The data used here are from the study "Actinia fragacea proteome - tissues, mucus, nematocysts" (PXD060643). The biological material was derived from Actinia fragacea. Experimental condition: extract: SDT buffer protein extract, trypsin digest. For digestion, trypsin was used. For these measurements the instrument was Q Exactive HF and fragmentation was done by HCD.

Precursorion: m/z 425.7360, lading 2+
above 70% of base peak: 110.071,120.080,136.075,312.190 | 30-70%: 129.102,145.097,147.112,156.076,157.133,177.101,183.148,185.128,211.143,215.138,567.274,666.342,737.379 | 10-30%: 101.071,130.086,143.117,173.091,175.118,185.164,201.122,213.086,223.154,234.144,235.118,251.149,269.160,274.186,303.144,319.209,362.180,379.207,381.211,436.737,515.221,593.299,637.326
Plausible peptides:
1) IAVGEFSK - 99%
Mods: none
Molecular formula: C39H63N9O12
Calculated monoisotopic mass: 849.4596 Da
Mass error: -2.6 ppm
Share of listed intensity explained: 35%
Cleavages seen: 6 of 7
Peptide ends: one end was not made by the enzyme
Order taken from the database: G4-E5
Fragment matches: immonium F = 120.080, y1-H2O = 129.102, y1-NH3 = 130.086, y1 = 147.112, a2 = 157.133, b2 = 185.128, y2 = 234.144, y3 = 381.211, y5 = 567.274, y6 = 666.342, y7 = 737.379